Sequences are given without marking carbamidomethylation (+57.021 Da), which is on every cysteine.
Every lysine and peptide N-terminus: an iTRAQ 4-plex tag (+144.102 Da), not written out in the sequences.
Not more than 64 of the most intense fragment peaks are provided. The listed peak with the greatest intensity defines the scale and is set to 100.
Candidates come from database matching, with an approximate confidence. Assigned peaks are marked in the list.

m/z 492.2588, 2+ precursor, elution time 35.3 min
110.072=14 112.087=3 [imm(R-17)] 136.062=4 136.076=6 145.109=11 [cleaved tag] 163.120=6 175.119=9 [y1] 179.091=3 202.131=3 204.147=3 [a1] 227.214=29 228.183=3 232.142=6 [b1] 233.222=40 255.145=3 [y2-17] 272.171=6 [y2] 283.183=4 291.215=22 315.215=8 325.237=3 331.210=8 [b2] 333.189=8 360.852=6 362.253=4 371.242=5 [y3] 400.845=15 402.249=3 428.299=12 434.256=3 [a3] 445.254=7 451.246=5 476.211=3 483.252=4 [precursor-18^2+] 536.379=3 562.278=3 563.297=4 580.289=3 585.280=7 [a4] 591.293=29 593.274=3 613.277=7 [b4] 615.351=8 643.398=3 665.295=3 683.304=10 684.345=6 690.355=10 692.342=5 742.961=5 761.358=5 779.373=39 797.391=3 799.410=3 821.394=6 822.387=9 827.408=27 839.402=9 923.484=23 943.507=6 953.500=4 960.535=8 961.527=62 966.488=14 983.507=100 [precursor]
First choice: SVMEVPR + a sodium ion in place of a proton (+21.982 Da) (site open) - low, 40%
Observed mass: 982.503 Da

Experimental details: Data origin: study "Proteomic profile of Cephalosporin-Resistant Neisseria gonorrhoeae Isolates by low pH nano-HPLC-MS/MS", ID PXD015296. Biological source: Neisseria gonorrhoeae. Recorded for this sample: material: cells; medium: GC agar; time: 20 h growth; extract: whole-cell lysate, tryptic peptides; itraq channels: reference strain ATCC 49226 (114) and three cephalosporin-resistant clinical isolates (115, 116, 117). Enzyme used for proteolysis: trypsin. The instrument used was Q Exactive.